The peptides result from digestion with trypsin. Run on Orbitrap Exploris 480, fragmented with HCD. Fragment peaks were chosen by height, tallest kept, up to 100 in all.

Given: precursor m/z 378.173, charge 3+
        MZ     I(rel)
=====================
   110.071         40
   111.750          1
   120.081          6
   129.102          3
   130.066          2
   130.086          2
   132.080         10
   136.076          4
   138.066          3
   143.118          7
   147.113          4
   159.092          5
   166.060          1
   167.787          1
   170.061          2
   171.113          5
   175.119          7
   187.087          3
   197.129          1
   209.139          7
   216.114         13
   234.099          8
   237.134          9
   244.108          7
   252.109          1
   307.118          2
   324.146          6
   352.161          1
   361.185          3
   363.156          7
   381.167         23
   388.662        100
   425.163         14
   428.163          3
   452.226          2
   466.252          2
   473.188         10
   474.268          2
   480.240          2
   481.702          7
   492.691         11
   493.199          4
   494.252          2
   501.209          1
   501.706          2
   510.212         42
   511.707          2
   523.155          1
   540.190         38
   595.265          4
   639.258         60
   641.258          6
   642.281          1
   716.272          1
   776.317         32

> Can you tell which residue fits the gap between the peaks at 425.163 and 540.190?
A residue mass of 115.027, that of aspartate (D), matches the observed gap of 115.027.

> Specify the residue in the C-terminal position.
Arginine, R.

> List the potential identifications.
LGWHVDC[Methylthio]TR
Confidence in the match: very strong, 99%

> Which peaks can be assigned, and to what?
Imm-H 110.071, a2 143.118, Imm-W 159.092, b2 171.113, y1 175.119, int(HV-CO) 209.139, int(GW-CO) 216.114, int(HV) 237.134, int(GW) 244.108, int(WH) 324.146, int(HVD) 352.161, int(GWH) 381.167, y6 2+ 388.662, y3 425.163, a4 466.252, y7-NH3 2+ 473.188, y7 2+ 481.702, b4 494.252, y8-H2O 2+ 501.209, y8-H2O 2+ M+1 501.706, y8 2+ 510.212, y4 540.190, y5 639.258, y6 776.317

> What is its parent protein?
Progestin and adipoQ receptor family member 9 (Paqr9, A0ABK0LBD5), residues 192 to 200.

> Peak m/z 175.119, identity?
The ion y1 accounts for m/z 175.119: the last residue (R), charge 1+.